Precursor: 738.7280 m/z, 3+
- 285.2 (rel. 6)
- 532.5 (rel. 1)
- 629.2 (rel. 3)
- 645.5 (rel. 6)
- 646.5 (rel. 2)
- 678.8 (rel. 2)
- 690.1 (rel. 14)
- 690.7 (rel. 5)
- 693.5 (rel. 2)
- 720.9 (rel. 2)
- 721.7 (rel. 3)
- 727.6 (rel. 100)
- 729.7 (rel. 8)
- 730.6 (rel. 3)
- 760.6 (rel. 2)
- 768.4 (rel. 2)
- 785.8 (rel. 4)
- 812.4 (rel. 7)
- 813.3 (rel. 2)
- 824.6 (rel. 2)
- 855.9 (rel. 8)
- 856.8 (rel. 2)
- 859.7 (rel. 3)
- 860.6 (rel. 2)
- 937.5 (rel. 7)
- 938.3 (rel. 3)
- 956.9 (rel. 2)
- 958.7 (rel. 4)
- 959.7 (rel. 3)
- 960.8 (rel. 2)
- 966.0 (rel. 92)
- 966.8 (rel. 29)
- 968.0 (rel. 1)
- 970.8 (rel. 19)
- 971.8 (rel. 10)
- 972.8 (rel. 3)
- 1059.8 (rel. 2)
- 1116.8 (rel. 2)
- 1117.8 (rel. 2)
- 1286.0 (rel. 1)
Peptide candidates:
- FHGYSPAVVTGKPLDLGGSVGR, probability 99%
Theoretical neutral mass: 2213.1593 Da
Intensity explained: 53%
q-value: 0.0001
Measured neutral mass: 2213.162 Da
Order not fixed by the main ion series: P6-V8, P13-D15, G17-R22
Peaks accounted for: 285.2: b2+ | 532.5: y6+ | 645.5: y7+ | 646.5: y7+ iso1 | 690.1: y21+++ | 727.6: y15++ or b14++ | 785.8: b15++ | 812.4: y17++ | 855.9: y18++ | 859.7: b8+ | 860.6: b8+ iso1 | 937.5: y19++ | 958.7: b9+ | 970.8: y10+ | 971.8: y10+ iso1 | 1059.8: b10+ | 1116.8: b11+

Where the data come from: The specimen is from Selaginella moellendorffii. Sample details: run type: fraction series; material: green tissue; extract: native protein extract, size exclusion chromatography; fraction: SEC fraction 20. Enzyme used for proteolysis: trypsin. Measured on Orbitrap Fusion Lumos. Low-resolution MS/MS; allow 0.5 m/z on fragment masses.